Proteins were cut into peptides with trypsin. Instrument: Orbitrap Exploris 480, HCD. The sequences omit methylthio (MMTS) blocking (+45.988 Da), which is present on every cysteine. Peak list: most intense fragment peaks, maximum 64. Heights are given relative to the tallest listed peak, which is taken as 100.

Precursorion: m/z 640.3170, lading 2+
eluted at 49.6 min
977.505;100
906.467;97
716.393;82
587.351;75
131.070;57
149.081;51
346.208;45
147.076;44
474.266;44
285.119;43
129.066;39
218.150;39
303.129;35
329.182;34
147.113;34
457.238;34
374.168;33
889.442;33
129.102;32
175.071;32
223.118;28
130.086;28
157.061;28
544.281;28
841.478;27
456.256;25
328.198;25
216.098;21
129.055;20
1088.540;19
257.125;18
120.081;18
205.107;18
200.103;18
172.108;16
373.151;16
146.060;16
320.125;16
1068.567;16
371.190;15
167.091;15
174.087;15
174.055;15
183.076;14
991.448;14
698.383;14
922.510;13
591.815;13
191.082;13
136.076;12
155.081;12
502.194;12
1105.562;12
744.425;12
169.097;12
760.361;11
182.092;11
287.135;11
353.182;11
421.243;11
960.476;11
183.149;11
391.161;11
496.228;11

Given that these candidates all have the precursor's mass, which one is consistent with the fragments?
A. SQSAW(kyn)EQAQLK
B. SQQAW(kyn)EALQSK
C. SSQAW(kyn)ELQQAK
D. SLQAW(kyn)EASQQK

C

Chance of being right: 90%
Assignments:
* 129.102 = y1-H2O
* 130.086 = y1-NH3
* 147.076 = a2
* 147.113 = y1
* 157.061 = b2-H2O
* 172.108 = int(QA-CO)
* 175.071 = b2
* 200.103 = int(QA)
* 216.098 = int(SQ)
* 218.150 = y2
* 257.125 = int(QQ)
* 285.119 = b3-H2O
* 287.135 = int(SQA)
* 303.129 = b3
* 320.125 = int(W(kyn)E)
* 328.198 = y3-H2O
* 329.182 = y3-NH3
* 346.208 = y3
* 353.182 = int(ELQ-H2O)
* 371.190 = int(ELQ)
* 373.151 = int(AW(kyn)E-H2O)
* 374.168 = b4
* 391.161 = int(AW(kyn)E)
* 456.256 = y4-H2O
* 457.238 = y4-NH3
* 474.266 = y4
* 544.281 = y9-H2O++
* 587.351 = y5
* 698.383 = y6-H2O
* 716.393 = y6
* 889.442 = y7-NH3
* 906.467 = y7
* 960.476 = y8-NH3
* 977.505 = y8
* 1088.540 = y9-NH3
* 1105.562 = y9